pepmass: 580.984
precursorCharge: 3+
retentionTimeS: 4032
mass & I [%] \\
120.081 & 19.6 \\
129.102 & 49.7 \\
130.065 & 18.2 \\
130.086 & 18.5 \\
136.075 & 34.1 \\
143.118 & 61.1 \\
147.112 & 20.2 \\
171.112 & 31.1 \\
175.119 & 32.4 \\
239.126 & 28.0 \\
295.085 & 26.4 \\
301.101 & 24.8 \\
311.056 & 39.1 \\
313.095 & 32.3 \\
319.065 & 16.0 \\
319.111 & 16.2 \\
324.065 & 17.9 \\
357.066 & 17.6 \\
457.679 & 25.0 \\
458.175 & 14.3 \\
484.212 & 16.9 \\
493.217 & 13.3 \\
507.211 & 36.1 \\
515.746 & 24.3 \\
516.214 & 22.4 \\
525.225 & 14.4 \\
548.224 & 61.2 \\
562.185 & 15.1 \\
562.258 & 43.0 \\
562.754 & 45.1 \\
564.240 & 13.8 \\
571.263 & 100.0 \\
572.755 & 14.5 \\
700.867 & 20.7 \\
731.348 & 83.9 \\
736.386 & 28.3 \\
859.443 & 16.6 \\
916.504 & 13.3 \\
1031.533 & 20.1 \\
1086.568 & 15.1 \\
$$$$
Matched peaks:
- 175.119: y1
- 731.348: y6
- 859.443: y7
- 1086.568: y9
- 700.867: y12++
- 736.386: y13++
- 171.112: b2
- 143.118: a2
Candidate: GLVASNLNLKPGEC[Carbamidomethyl]LR (very likely)
Protein: Galectin-1 (LGALS1, P09382); Position in protein: 4-19; Neutral mass: 1739.930 Da; Cleavage: one end was not made by the enzyme

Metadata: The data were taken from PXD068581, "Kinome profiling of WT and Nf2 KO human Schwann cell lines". organism=Homo sapiens. Experimental condition: strain: hTERT ipn02.3 2lambda Schwann cell line; material: cultured Schwann cells; genotype: NF2 knockout; clone: NF2 knockout clone 3; medium: DMEM with 10% fetal bovine serum; extract: multiplexed kinase inhibitor bead (MIB) enrichment. The enzyme used for digestion was trypsin. The measurements used Q Exactive HF as the mass spectrometer and HCD for fragmentation.